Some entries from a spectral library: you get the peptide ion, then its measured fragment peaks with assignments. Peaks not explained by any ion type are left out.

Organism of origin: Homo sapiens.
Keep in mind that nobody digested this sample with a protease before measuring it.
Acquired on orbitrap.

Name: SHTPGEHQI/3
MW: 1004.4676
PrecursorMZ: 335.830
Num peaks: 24
70.066 999 imm P
84.045 139 imm E-H2O
86.097 733 imm L/I
101.071 148 imm Q
102.055 116 imm E
110.072 265 imm H
132.102 65 y1
225.098 711 b2
242.150 56 y2-H2O
249.098 116 int. EH-H2O
266.124 56 int. HQ
267.108 187 int. EH
306.119 50 int. GEH-H2O
308.135 47 b3-H2O
324.130 65 int. GEH
326.146 812 b3
377.156 55 int. EHQ-H2O
395.167 47 int. EHQ
428.689 102 b8-H2O++
509.236 53 y4-NH3
566.258 263 y5-NH3
583.286 48 y5
746.328 56 b7
874.381 204 b8
ID confidence: almost certain

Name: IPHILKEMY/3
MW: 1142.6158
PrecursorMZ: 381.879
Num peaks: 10
136.076 999 imm Y
182.081 500 y1
313.123 167 y2
348.204 363 b3
461.288 175 b4
570.261 264 y4
683.346 229 y5
796.430 211 y6
933.490 685 y7
1030.543 139 y8
ID confidence: almost certain

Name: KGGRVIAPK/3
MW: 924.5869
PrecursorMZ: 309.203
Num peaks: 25
129.103 876 y1-H2O
130.087 229 y1-NH3
147.113 336 y1
169.098 49 b2-NH3
191.614 122 b4-NH3++
200.128 40 b4++
227.139 76 y2-NH3
240.657 68 b5-H2O++
244.166 806 y2
249.662 39 b5++
271.152 154 int. GGR
297.198 36 b6-H2O++
315.204 90 y3
370.220 142 int. GGRV
382.221 74 b4-NH3
390.742 27 y8-NH3++
481.289 357 b5-NH3
583.407 309 a6
593.389 27 b6-H2O
594.373 999 b6-NH3
611.400 283 b6
654.444 358 a7
665.411 912 b7-NH3
682.437 287 b7
797.500 877 y8
ID confidence: almost certain